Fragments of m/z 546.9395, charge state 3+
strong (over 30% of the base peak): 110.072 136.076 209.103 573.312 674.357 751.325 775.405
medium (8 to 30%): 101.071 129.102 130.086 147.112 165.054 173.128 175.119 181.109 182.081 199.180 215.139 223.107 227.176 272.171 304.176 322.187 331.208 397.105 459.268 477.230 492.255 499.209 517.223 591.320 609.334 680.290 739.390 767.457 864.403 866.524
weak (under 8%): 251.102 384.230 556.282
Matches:
1. KGSEN[Deamidated]YALTTNQGVR - fairly high
PTMs: deamidation on N5
Calculated mass: 1637.8009 Da
Matched intensity: 48%
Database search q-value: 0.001
Neutral mass: 1637.797 Da
Assigned peaks:
immonium Y: 136.076
y7: 775.405
y5: 573.312
b7: 751.325
y6: 674.357
y1: 175.119
y3: 331.208
int. LT: 215.139
y4: 459.268
b6: 680.290
b5: 517.223
b5-H2O: 499.209
immonium Q: 101.071
b8: 864.403
y5-NH3: 556.282

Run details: The proteins had been digested by trypsin. Data were collected with HCD fragmentation on Q Exactive HF.